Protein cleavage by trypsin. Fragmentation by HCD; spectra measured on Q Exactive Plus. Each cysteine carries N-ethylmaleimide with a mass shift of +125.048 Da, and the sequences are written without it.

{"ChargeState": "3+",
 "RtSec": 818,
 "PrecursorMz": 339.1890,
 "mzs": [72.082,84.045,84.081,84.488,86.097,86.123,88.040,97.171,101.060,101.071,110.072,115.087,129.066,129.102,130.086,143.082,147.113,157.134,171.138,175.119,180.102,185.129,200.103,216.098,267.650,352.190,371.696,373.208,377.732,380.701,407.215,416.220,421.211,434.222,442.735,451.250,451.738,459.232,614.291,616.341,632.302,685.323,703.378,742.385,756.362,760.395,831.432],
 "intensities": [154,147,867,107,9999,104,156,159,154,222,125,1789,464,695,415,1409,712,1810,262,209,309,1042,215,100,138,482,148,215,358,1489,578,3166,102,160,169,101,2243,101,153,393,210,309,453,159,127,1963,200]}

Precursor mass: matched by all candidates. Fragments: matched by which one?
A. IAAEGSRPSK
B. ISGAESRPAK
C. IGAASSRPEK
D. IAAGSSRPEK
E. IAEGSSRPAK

The answer is D.

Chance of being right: 0.99
Interpreted peaks: 84.045 [E-H2O immonium], 84.081 [K-NH3 immonium], 86.097 [L/I immonium], 101.071 [int. AG-CO], 115.087 [int. AA-CO], 129.066 [int. AG], 129.102 [y1-H2O+], 130.086 [y1-NH3+], 143.082 [int. AA], 147.113 [y1+], 157.134 [a2+], 185.129 [b2+], 200.103 [int. AAG], 216.098 [int. AGS], 352.190 [y6++], 371.696 [y7-H2O++], 373.208 [y3+], 380.701 [y7++], 407.215 [y8-H2O++], 416.220 [y8++], 442.735 [y9-H2O++], 451.738 [y9++], 616.341 [y5+], 703.378 [y6+], 742.385 [y7-H2O+], 760.395 [y7+], 831.432 [y8+]